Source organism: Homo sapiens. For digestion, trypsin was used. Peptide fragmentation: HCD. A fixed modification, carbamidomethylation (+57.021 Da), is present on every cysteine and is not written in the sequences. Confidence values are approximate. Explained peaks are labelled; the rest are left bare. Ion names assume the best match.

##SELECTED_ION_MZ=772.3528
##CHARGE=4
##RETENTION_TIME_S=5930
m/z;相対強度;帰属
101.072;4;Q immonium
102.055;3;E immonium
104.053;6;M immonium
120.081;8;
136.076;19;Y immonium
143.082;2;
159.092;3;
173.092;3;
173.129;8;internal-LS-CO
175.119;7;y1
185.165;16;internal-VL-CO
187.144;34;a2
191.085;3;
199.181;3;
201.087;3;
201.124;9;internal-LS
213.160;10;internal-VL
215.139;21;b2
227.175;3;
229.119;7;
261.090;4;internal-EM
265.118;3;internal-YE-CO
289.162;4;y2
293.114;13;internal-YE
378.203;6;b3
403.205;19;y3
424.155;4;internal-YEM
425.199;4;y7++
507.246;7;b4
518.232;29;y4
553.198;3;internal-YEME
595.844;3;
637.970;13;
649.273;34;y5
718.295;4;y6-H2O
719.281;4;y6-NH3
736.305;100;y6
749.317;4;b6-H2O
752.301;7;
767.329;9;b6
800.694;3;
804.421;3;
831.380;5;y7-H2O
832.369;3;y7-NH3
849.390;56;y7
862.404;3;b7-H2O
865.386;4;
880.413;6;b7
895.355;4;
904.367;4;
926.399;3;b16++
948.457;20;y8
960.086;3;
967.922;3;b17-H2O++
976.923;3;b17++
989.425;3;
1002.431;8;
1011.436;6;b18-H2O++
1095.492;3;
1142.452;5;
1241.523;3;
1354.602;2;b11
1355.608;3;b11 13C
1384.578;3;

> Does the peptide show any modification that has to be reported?
No, there is none to report.

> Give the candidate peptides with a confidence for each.
TLYEMELSQMQSHASDTSVVLSMDNNR
Reliability: 99%